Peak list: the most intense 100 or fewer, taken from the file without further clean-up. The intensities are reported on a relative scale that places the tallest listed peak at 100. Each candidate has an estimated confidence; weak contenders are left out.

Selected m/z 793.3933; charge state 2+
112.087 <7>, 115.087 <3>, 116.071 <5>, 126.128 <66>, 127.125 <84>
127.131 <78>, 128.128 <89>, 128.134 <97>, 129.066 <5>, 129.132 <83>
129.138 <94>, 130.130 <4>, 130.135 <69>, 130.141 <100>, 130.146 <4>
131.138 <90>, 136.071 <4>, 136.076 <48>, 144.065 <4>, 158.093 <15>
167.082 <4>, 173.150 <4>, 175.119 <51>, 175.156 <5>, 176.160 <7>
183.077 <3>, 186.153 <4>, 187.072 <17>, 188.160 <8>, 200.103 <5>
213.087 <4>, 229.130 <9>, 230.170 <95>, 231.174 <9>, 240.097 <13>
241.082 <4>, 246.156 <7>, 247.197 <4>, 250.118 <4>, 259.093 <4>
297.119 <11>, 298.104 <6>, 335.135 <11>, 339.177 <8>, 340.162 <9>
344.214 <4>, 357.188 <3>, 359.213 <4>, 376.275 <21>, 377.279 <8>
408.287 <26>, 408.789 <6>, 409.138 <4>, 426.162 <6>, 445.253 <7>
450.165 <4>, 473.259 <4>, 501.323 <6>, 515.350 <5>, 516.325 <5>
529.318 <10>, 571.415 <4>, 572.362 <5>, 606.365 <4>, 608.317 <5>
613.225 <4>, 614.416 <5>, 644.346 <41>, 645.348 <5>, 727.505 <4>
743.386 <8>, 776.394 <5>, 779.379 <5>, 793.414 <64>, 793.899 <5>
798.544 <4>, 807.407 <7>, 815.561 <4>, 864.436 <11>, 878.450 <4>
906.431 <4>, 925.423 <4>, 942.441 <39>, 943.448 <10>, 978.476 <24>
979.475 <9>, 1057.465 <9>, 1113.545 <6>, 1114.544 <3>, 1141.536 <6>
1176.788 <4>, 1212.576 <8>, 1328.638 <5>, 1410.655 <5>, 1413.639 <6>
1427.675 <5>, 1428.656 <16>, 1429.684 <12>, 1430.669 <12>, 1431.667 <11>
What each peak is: 112.087 = Imm-R-NH3; 126.128 = reporter; 127.125 = reporter; 127.131 = reporter; 128.128 = reporter; 128.134 = reporter; 129.132 = reporter; 129.138 = reporter; 130.130 = reporter; 130.135 = reporter; 130.141 = reporter; 130.146 = reporter; 131.138 = reporter; 136.076 = Imm-Y; 158.093 = y1-NH3; 175.119 = y1; 229.130 = y2-NH3; 230.170 = intact tag; 231.174 = intact tag M+1; 246.156 = y2; 335.135 = int(YGN); 357.188 = y3-NH3; 445.253 = y4; 450.165 = int(DYGN); 501.323 = a2; 529.318 = b2; 608.317 = y5; 644.346 = b3; 645.348 = b3 M+1; 779.379 = y7; 807.407 = b4; 864.436 = b5; 925.423 = y8-NH3; 942.441 = y8; 943.448 = y8 M+1; 978.476 = b6; 979.475 = b6 M+1; 1057.465 = y9; 1113.545 = a7; 1114.544 = a7 M+1; 1141.536 = b7; 1212.576 = b8
Sequences that fit:
- (tmt)-AK(succ)DYGNYAQAR [fairly high]
Modifications: a TMT 6/10/11-plex tag on the N-terminus and succinylation on K2; Elemental formula: C66[13C]4H105N18[15N]O23; Monoisotopic mass: 1584.7735 Da; Mass error: -0.9 ppm; Bond coverage: 9 of 10; From protein: Oleosin (KIW84_050867, A0A9D4WKG4); Position in protein: 139-149; Taxon: Pisum sativum; Precursor neutral mass: 1584.772 Da

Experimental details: Sampled organism(s): Lathyrus oleraceus subsp. oleraceus. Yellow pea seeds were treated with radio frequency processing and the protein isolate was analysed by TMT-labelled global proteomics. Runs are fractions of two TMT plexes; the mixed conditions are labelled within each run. Recorded for this sample: material: seed protein isolate. The enzyme used for digestion was trypsin. Acquisition details: instrument Q Exactive, fragmentation HCD.